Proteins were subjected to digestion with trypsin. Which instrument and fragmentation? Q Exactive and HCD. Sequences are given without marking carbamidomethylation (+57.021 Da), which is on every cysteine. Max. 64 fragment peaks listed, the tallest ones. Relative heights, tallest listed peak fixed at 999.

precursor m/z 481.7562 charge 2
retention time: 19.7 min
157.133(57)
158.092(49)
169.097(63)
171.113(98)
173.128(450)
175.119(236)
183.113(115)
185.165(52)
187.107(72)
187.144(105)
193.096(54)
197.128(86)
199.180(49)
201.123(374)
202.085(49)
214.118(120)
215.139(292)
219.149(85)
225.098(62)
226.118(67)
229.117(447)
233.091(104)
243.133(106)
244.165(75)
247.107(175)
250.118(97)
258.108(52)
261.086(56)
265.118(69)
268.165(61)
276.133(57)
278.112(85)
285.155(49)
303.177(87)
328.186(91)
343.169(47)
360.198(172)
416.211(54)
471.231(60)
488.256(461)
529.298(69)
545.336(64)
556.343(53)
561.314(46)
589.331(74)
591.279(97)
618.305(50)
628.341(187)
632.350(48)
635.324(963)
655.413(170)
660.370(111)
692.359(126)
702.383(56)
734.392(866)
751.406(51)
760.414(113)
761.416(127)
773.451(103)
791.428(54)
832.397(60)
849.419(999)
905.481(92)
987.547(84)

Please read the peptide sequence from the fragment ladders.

With m/z 481.7562 and charge 2+, the precursor has a neutral mass of 961.498 Da.

The y ladder begins at 19.018 (water plus a proton) and is read from the C-terminus:
y1 175.119: +156.101 = R
y3 360.198: +185.079 = a gap that could be A + N, or G + Q
y4 488.256: +128.058 = Q
y5 635.324: +147.068 = F
y6 734.392: +99.068 = V
y7 849.419: +115.027 = D
Delta mass, final y ion to intact peptide (MH+): 113.09 = L/I

b-ion ladder, read starting at the N-terminus, from a single proton (1.007):
b2 229.117: +228.110 = a gap that could be D + L/I, or E + V, or M + P
b3 328.186: +99.069 = V

From these steps alone: LDVFQ<185.079>R. Mass does not tell L from I, so L stands for either.

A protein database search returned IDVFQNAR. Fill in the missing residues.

NA weighs 185.080, for the gap of 185.079.
Its calculated mass is 961.498 Da, and the precursor gives 961.498.

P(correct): 99%
Fragment ions:
  175.119 y1
  360.198 y3
  488.256 y4
  635.324 y5
  734.392 y6
  849.419 y7
  229.117 b2
  328.186 b3
  158.092 y1-NH3
  343.169 y3-NH3
  471.231 y4-NH3
  832.397 y7-NH3
  416.211 y7-H2O(2+)
  201.123 a2
  276.133 int(FQ)